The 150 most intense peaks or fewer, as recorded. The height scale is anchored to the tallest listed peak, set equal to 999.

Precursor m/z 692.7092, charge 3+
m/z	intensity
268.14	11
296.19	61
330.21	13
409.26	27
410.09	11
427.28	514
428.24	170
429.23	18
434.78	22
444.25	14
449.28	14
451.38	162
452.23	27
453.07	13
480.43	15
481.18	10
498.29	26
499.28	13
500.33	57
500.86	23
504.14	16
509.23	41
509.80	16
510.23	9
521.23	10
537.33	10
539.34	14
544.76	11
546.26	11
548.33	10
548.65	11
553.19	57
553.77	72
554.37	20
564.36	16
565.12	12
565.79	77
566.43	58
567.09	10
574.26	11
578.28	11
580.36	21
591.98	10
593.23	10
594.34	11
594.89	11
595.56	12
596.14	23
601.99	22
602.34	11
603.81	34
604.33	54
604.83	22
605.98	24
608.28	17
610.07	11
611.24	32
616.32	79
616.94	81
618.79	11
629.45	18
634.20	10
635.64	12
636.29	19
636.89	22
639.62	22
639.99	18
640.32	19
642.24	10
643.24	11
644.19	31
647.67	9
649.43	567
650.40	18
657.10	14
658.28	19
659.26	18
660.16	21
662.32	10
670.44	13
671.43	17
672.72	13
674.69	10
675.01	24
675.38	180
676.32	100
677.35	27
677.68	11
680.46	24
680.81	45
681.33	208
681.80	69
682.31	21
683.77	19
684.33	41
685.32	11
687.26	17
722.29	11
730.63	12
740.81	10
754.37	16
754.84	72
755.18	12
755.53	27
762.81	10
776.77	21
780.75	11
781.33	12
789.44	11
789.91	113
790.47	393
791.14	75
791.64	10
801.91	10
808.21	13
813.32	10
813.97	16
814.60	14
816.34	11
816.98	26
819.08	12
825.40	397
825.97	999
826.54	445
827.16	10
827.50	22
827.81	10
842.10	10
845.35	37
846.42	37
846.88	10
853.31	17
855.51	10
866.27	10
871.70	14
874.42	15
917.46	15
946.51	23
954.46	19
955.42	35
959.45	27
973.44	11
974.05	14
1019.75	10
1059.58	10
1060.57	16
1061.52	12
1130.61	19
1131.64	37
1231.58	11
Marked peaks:
mz,ion
427.28,y4
428.24,y4 isotope
498.29,y5
565.79,b9++
616.32,b10++
680.46,y7-H2O
789.91,b13++
825.40,b14++
845.35,y8
946.51,y9
Top hit: [TMTpro]-GAAPESSLITFEAAPPTL 0.90
Elemental formula: C88[13C]7H151N19[15N]2O30; Calculated mass: 2075.1111 Da; Explained intensity: 20%; Bond coverage: 4 of 17; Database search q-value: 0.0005; Taxon: Homo sapiens

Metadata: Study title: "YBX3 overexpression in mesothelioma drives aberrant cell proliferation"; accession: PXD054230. The analysed material came from Homo sapiens. The sample: material: cultured cells; mixed conditions: mesothelioma patient-derived cell lines 7T, 8T, 13T and healthy primary control cells. Proteolysis was carried out with trypsin. The mass spectrometer used was Orbitrap Fusion Lumos, with CID as the fragmentation method. Low-resolution MS/MS; allow 0.5 m/z on fragment masses.